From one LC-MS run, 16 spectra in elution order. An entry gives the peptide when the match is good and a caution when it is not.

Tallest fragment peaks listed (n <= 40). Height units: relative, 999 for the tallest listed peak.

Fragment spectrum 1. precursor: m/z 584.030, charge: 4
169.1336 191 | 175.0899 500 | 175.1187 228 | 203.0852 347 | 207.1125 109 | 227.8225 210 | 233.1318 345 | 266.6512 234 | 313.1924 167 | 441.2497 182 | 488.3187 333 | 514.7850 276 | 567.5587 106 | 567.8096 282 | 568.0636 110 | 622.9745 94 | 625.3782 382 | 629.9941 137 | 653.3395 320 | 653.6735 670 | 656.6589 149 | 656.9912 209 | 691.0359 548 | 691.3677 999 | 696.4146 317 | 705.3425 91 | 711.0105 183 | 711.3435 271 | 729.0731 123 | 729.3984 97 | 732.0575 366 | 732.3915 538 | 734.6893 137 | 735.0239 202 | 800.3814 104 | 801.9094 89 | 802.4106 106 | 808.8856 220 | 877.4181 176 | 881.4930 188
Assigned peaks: 175.1187: y1+; 488.3187: y4+; 625.3782: y5+; 313.1924: y5++; 696.4146: y6+; 881.4930: y8+; 441.2497: y8++; 514.7850: y9++; 808.8856: y14++; 877.4181: y15++; 622.9745: y16+++; 656.6589: y17+++; 711.0105: y18+++; 734.6893: y19+++; 203.0852: b2+; 175.0899: a2+; 656.9912: y17+++ isotope; 711.3435: y18+++ isotope; 735.0239: y19+++ isotope
Leading candidate: MAYTLHKDDDDFGQAHTLVR (0.99)
Monoisotopic mass: 2332.0906 Da; Intensity explained: 44%; Backbone bonds with an ion: 12 of 19; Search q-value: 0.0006; Observed mass: 2332.091 Da

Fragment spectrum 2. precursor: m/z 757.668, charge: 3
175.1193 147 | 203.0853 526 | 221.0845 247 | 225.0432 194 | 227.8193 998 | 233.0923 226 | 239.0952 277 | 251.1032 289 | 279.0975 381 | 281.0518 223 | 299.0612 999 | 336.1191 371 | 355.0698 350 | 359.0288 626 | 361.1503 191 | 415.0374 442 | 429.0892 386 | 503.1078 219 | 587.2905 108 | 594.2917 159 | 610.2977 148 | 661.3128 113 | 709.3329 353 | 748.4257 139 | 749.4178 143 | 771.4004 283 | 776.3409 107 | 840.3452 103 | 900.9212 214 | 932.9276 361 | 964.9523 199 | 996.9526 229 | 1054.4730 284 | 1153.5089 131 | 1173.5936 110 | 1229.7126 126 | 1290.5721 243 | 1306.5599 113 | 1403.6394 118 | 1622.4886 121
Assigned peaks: 594.2917: y6+; 1153.5089: y11+; 1290.5721: y12+; 1403.6394: y13+; 932.9276: y17++; 996.9526: y19++; 1054.4730: y20++; 279.0975: b2+; 336.1191: b3+; 900.9212: y17-CH4SO++; 964.9523: y19-CH4SO++; 251.1032: a2+
Leading candidate: YDGASM[Oxidation]VQLHETVDDGTGTMK (0.85)
Monoisotopic mass: 2269.9831 Da; Intensity explained: 27%; Backbone bonds with an ion: 8 of 20; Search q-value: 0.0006; Observed mass: 2269.982 Da

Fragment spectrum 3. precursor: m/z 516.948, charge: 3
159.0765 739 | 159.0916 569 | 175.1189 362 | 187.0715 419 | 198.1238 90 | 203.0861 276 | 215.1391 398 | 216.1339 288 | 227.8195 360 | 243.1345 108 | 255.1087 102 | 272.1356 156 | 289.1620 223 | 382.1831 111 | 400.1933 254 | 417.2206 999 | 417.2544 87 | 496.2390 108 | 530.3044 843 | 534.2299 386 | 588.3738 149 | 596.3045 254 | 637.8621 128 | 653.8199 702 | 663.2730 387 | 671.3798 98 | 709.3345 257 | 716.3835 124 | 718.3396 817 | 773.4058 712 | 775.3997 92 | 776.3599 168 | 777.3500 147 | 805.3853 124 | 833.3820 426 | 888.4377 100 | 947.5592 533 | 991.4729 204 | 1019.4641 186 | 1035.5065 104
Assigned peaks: 588.3738: y5+; 947.5592: y8+; 187.0715: b2+; 637.8621: y11-NH3++; 159.0765: a2+
Leading candidate: DAAESKPYVSQLLK (0.60)
Observed mass: 1547.822 Da

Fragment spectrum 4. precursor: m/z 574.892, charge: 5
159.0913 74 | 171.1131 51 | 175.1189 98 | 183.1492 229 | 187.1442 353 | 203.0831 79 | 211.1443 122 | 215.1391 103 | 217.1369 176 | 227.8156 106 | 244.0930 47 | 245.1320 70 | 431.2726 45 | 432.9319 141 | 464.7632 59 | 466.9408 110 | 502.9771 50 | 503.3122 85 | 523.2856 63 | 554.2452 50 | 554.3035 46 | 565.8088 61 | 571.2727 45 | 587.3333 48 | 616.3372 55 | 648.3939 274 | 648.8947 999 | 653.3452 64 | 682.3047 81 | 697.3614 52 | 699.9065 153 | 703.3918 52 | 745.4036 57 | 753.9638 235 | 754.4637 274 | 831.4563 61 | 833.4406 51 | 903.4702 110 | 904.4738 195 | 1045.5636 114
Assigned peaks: 175.1189: y1+; 431.2726: y4+; 1045.5636: y10+; 523.2856: y10++; 587.3333: y11++; 699.9065: y13++; 466.9408: y13+++; 554.3035: y15+++; 616.3372: y16+++; 697.3614: y18+++; 554.2452: b5+; 682.3047: b6+; 171.1131: a2+; 159.0913: immonium W
Leading candidate: PTPEEQVDQWFDPKKPSTTEVGAKR (0.90)
Monoisotopic mass: 2869.4246 Da; Intensity explained: 20%; Backbone bonds with an ion: 10 of 24; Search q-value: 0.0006; Observed mass: 2869.424 Da

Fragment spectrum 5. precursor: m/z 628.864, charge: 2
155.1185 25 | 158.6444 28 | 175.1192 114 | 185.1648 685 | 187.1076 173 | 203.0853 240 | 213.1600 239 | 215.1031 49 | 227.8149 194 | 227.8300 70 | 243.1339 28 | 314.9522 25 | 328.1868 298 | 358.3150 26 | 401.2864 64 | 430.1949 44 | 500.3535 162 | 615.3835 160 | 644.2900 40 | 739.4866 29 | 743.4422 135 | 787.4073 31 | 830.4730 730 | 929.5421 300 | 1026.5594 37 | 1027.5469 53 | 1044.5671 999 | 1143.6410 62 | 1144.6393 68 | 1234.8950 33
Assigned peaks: 175.1192: y1+; 401.2864: y3+; 500.3535: y4+; 615.3835: y5+; 743.4422: y6+; 830.4730: y7+; 929.5421: y8+; 1044.5671: y9+; 1143.6410: y10+; 213.1600: b2+; 328.1868: b3+; 1026.5594: y9-H2O+; 1027.5469: y9-NH3+; 185.1648: a2+; 187.1076: internal VS; 215.1031: internal VD; 430.1949: internal DVSQ; 1144.6393: y10+ isotope
Leading candidate: LVDVSQDVIIR (0.99)
Monoisotopic mass: 1255.7136 Da; Intensity explained: 85%; Backbone bonds with an ion: 9 of 10; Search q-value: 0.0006; Observed mass: 1255.713 Da

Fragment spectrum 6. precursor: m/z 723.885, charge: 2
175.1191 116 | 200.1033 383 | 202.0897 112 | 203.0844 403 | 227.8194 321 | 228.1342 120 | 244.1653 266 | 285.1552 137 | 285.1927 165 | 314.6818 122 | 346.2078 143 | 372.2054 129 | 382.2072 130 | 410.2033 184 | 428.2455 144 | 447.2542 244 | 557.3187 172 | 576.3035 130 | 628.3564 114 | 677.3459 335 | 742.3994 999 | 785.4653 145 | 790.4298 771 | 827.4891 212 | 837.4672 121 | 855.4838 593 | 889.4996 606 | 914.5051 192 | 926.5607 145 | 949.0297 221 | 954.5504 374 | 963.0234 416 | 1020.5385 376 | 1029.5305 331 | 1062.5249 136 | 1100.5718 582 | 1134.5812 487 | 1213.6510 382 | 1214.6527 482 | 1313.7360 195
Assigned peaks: 346.2078: y4+; 447.2542: y5+; 576.3035: y6+; 677.3459: y7+; 790.4298: y8+; 889.4996: y9+; 1020.5385: y10+; 1134.5812: y11+; 200.1033: b3+; 410.2033: b5-NH3+; 285.1552: internal GLN
Leading candidate: AAGLNMVLTETGAAK (0.99)
Monoisotopic mass: 1445.7548 Da; Intensity explained: 33%; Backbone bonds with an ion: 9 of 14; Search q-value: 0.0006; Observed mass: 1445.755 Da

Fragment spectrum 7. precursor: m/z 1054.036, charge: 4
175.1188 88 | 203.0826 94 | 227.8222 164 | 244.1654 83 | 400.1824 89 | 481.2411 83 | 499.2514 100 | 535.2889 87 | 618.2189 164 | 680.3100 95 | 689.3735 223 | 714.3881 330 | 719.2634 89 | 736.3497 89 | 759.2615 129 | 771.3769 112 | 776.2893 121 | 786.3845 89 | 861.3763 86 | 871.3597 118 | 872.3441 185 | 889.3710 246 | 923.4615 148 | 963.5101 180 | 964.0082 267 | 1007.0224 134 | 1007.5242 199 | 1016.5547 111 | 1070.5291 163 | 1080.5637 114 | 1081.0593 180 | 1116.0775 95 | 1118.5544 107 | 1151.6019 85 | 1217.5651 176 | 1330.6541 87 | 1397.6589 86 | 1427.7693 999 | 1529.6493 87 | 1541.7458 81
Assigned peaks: 175.1188: y1+; 1016.5547: y9+; 1427.7693: y14+; 714.3881: y14++; 963.5101: y19++; 1007.0224: y20++; 1080.5637: y21++; 1116.0775: y22++; 1151.6019: y23++; 1541.7458: b13+; 771.3769: b13++; 400.1824: internal EQAA; 499.2514: internal QIEQ; 964.0082: y19++ isotope; 1007.5242: y20++ isotope; 1081.0593: y21++ isotope
Leading candidate: FTLNQNPINHYAQIEQAAFSPSNTVPGTGVSPDKMLLGR (0.60)
Observed mass: 4212.115 Da

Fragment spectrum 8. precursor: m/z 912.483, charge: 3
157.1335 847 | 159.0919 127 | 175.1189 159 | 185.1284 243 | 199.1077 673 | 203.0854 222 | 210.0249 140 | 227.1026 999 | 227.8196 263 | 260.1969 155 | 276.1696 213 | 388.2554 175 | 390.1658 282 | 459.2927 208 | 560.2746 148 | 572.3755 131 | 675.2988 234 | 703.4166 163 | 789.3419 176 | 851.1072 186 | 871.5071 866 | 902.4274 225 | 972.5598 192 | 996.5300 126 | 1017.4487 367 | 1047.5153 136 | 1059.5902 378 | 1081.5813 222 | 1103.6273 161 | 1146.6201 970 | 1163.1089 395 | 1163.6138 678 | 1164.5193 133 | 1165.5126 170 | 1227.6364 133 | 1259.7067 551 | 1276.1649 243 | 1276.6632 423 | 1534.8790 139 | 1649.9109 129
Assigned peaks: 260.1969: y2+; 388.2554: y3+; 459.2927: y4+; 572.3755: y5+; 703.4166: y6+; 871.5071: y8+; 972.5598: y9+; 1059.5902: y10+; 1146.6201: y11+; 1259.7067: y12+; 1534.8790: y14+; 1649.9109: y15+; 996.5300: y18++; 1081.5813: y20++; 1163.1089: y21++; 1227.6364: y22++; 1276.1649: y23++; 851.1072: y23+++; 185.1284: b2+; 157.1335: a2+; 199.1077: internal TP; 203.0854: internal AM; 227.1026: internal PE; 276.1696: internal FK; 390.1658: internal PEY; 560.2746: internal PEYGL; 675.2988: internal PEYGLD; 1163.6138: y21++ isotope; 1276.6632: y23++ isotope
Leading candidate: AIPEYGLDNIDFKISSTPAMLAQLK (0.99)
Monoisotopic mass: 2734.4252 Da; Intensity explained: 83%; Backbone bonds with an ion: 17 of 24; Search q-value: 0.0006; Observed mass: 2734.427 Da

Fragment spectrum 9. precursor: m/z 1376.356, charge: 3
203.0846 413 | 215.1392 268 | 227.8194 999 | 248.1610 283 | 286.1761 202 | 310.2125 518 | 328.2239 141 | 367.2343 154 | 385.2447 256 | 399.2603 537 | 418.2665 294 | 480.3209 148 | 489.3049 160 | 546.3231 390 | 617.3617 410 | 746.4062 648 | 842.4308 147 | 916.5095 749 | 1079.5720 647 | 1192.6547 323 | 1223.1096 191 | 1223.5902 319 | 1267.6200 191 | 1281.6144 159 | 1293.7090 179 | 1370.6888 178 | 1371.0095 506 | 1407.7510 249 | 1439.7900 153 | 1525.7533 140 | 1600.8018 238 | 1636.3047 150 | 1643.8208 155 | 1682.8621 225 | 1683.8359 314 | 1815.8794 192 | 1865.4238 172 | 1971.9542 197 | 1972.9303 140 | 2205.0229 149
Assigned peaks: 248.1610: y2+; 418.2665: y4+; 489.3049: y5+; 546.3231: y6+; 617.3617: y7+; 746.4062: y8+; 916.5095: y10+; 1079.5720: y11+; 1192.6547: y12+; 1293.7090: y13+; 1407.7510: y14+; 1223.1096: y23++; 1643.8208: y31++; 215.1392: b2+; 328.2239: b3+; 399.2603: b4+; 1682.8621: b16+; 310.2125: b3-H2O+; 480.3209: b5-H2O+; 1370.6888: precursor-NH3+++; 286.1761: internal TIA; 385.2447: internal TIAV
Leading candidate: LTIAVNNDSPAKTIEDLKTMGDDYNNTLYGIEAGAGLTK (0.90)
Monoisotopic mass: 4126.0416 Da; Intensity explained: 60%; Backbone bonds with an ion: 16 of 38; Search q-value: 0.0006; Observed mass: 4126.046 Da

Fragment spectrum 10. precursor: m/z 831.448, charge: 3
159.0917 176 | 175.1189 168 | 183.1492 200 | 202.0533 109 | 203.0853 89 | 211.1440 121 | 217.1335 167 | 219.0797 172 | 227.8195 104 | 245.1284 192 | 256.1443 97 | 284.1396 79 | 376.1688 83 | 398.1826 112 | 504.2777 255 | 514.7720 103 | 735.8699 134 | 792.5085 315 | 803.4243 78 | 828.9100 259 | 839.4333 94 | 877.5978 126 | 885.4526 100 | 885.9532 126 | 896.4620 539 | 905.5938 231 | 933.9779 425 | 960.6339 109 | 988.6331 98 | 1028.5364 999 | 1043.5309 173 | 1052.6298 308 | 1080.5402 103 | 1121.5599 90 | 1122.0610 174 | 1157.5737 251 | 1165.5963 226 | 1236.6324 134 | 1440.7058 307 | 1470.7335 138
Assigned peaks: 175.1189: y1+; 896.4620: y7+; 1043.5309: y8+; 1157.5737: y9+; 1440.7058: y11+; 792.5085: b8+; 905.5938: b9+; 1052.6298: b10+; 988.6331: b10-CH4SO+; 877.5978: a9+; 398.1826: internal PWN; 159.0917: immonium W
Leading candidate: RPVGVLLGIM[Oxidation]PWNFPYYQVAR (0.60) or RPVGVILGIM[Oxidation]PWNFPYYQVAR (0.25)
Observed mass: 2491.322 Da
Apparently also in the isolation window: AM[Oxidation]YDQTLKLPFMPLWSFAHPQAIDLSER (4+, m/z 831.16): 219.0797: b2+; 504.2777: y4+; 803.4243: y7+; 1028.5364: y9+; 1080.5402: b9+; 1165.5963: y10+; 1236.6324: y11+; 1470.7335: y13+

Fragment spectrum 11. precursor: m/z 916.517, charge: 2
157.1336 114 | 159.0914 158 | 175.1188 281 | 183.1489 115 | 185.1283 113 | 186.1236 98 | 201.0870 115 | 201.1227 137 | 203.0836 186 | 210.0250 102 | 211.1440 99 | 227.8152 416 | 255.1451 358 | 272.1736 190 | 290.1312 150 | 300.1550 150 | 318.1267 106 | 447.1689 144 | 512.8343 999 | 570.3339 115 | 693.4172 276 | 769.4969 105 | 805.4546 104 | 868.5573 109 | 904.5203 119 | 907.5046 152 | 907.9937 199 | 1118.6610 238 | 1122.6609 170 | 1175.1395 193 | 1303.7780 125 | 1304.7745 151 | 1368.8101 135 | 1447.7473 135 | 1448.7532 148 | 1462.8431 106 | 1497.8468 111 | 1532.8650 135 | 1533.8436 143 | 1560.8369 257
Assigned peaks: 175.1188: y1+; 805.4546: y7+; 904.5203: y8+; 1118.6610: y10+; 1303.7780: y12+; 1532.8650: y15+; 300.1550: b3+; 907.5046: precursor-H2O++; 907.9937: precursor-NH3++; 1304.7745: y12+ isotope
Leading candidate: DAIASAGKTLVELFGLAR (0.85) or DALASAGKTLVELFGLAR (0.05)
Monoisotopic mass: 1831.0203 Da; Intensity explained: 23%; Backbone bonds with an ion: 6 of 17; Observed mass: 1831.019 Da
Apparently also in the isolation window: MWEFVDRVISLALPR (2+, m/z 916.50): 272.1736: y2+; 318.1267: b2+; 447.1689: b3+; 769.4969: y7+; 868.5573: y8+; 1447.7473: b12+

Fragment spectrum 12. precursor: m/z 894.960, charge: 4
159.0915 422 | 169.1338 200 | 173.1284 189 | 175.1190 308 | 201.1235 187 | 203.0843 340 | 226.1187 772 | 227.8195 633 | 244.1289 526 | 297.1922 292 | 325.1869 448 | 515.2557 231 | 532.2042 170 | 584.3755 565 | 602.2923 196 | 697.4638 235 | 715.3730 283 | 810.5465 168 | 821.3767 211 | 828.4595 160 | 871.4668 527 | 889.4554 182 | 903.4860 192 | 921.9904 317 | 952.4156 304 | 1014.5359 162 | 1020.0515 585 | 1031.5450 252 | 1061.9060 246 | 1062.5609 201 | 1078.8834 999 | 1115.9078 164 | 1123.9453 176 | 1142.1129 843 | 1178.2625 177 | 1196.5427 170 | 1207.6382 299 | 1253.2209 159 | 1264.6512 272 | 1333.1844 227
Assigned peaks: 175.1190: y1+; 871.4668: y16++; 921.9904: y17++; 1020.0515: y19++; 1142.1129: y21++; 1207.6382: y22++; 1264.6512: y23++; 1333.1844: y24++; 1078.8834: y29+++; 244.1289: b3+; 226.1187: b3-H2O+; 325.1869: b4-H2O+; 173.1284: internal TV-CO; 201.1235: internal TV
Leading candidate: AATVPEETIHNMPFPVTPEMVVDALRAVEAVSR (0.90)
Monoisotopic mass: 3575.8116 Da; Intensity explained: 50%; Backbone bonds with an ion: 10 of 32; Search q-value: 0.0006; Observed mass: 3575.811 Da

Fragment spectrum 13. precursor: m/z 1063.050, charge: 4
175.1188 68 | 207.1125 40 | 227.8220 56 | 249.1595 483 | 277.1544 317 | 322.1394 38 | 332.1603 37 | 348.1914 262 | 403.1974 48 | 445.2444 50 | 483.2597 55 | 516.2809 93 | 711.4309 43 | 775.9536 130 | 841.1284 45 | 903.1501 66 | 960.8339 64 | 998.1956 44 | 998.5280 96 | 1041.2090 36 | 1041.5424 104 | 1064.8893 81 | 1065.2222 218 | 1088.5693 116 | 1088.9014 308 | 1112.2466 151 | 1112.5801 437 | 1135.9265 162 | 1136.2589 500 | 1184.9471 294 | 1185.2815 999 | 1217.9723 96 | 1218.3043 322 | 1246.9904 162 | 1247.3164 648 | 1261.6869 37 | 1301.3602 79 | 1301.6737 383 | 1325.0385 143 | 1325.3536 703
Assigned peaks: 175.1188: y1+; 711.4309: y13++; 775.9536: y14++; 841.1284: y23+++; 903.1501: y25+++; 998.1956: y28+++; 1041.2090: y29+++; 1064.8893: y30+++; 1088.5693: y31+++; 1112.2466: y32+++; 1135.9265: y33+++; 1184.9471: y34+++; 1217.9723: y35+++; 1246.9904: y36+++; 277.1544: b2+; 348.1914: b3+; 249.1595: a2+; 322.1394: internal AYS; 998.5280: y28+++ isotope; 1041.5424: y29+++ isotope; 1065.2222: y30+++ isotope; 1088.9014: y31+++ isotope; 1112.5801: y32+++ isotope; 1136.2589: y33+++ isotope; 1185.2815: y34+++ isotope; 1218.3043: y35+++ isotope; 1247.3164: y36+++ isotope
Leading candidate: YIAYSVFAAAAELGDADRAELASEVDEALAPLREQGLVVR (0.90)
Monoisotopic mass: 4248.1703 Da; Intensity explained: 78%; Backbone bonds with an ion: 16 of 39; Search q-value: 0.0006; Observed mass: 4248.171 Da

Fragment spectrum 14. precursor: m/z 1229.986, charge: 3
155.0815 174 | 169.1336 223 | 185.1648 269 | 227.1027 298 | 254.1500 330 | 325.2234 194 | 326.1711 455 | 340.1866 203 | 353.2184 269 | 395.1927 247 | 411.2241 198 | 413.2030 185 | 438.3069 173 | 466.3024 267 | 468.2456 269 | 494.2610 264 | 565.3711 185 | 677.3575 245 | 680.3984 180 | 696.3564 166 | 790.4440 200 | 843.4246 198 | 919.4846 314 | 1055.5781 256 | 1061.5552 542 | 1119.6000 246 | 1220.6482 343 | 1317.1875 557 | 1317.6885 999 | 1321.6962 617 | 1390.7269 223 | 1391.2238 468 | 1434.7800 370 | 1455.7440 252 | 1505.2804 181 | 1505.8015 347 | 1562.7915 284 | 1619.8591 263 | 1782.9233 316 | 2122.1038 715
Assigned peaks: 677.3575: y6+; 790.4440: y7+; 919.4846: y8+; 1119.6000: y10+; 1220.6482: y11+; 1321.6962: y12+; 1434.7800: y13+; 1619.8591: y15+; 1782.9233: y16+; 2122.1038: y19+; 1061.5552: y19++; 1317.1875: y24++; 1390.7269: y25++; 466.3024: b5+; 565.3711: b6+; 680.3984: b7+; 1055.5781: b10+; 185.1648: a2+; 438.3069: a5+; 155.0815: internal GP; 227.1027: internal PE; 254.1500: internal GPV; 326.1711: internal PLD; 340.1866: internal PEI; 353.2184: internal GPVV; 411.2241: internal PVVD; 413.2030: internal PLDS; 1317.6885: y24++ isotope; 1391.2238: y25++ isotope
Leading candidate: VIGPVVDVEFPLDSVPEIYNALTTTVELSEGTRK (0.90)
Monoisotopic mass: 3686.9295 Da; Intensity explained: 79%; Backbone bonds with an ion: 15 of 33; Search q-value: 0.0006; Observed mass: 3686.936 Da

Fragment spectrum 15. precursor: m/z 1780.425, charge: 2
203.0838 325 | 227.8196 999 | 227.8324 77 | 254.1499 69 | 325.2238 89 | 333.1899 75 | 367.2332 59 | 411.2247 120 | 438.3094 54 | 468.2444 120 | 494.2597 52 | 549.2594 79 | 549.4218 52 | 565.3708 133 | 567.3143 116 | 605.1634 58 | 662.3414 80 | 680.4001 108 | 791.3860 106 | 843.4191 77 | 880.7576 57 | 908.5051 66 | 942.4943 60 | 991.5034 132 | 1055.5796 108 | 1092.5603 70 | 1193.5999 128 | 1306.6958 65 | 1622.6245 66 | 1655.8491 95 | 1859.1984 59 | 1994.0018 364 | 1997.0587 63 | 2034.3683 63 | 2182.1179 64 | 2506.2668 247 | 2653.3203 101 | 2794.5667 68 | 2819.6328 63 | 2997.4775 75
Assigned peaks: 333.1899: y3+; 549.2594: y5+; 662.3414: y6+; 791.3860: y7+; 991.5034: y9+; 1092.5603: y10+; 1193.5999: y11+; 1306.6958: y12+; 1994.0018: y18+; 367.2332: b4+; 565.3708: b6+; 680.4001: b7+; 908.5051: b9+; 1055.5796: b10+; 2653.3203: b25-NH3+; 254.1499: internal GPV; 411.2247: internal PVVD
Leading candidate: VIGPVVDVEFPLDSVPEIYNALTTTVELSEGTR (0.90)
Monoisotopic mass: 3558.8345 Da; Intensity explained: 38%; Backbone bonds with an ion: 14 of 32; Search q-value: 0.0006; Observed mass: 3558.835 Da

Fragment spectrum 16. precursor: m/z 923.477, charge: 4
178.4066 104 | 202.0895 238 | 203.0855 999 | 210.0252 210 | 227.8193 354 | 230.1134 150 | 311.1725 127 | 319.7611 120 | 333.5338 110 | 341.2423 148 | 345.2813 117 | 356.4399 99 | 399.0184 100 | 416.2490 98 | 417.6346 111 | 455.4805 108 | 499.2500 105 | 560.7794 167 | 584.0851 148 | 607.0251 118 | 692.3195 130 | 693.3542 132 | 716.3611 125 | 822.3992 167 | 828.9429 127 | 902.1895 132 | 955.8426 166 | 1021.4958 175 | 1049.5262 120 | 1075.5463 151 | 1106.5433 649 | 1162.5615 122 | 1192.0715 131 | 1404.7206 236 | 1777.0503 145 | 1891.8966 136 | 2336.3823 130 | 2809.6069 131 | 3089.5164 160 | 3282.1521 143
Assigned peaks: 693.3542: y5+; 822.3992: y6+; 1049.5262: y8+; 1106.5433: y9+; 1404.7206: y12+; 230.1134: b2+; 692.3195: b6+; 1021.4958: b9+
Leading candidate: TQDFVTSLEVAGVTAIAAAAQEIGQLGQVEEELFR (0.60)
Observed mass: 3689.879 Da

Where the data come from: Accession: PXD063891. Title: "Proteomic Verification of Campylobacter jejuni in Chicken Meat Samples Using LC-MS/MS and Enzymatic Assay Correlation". Bacterial colonies isolated from retail chicken meat, screened with a chromogenic hippuricase assay for Campylobacter jejuni, were analysed by shotgun proteomics to verify species identity. Isolates with both positive and negative enzymatic results were included. Colonies lysed in urea or SDS loading buffer with heat, short SDS-PAGE stacking into one band, in-gel trypsin digestion, desalting; nanoLC C18 20-min gradient, Orbitrap Exploris 240 positive mode DDA. The sample: material: bacterial colonies isolated from retail chicken meat; medium: selective agar, microaerobic, 37 °C; extract: whole-cell lysate, in-gel trypsin digest. Cleaved with trypsin. MS/MS acquired on Orbitrap Exploris 240.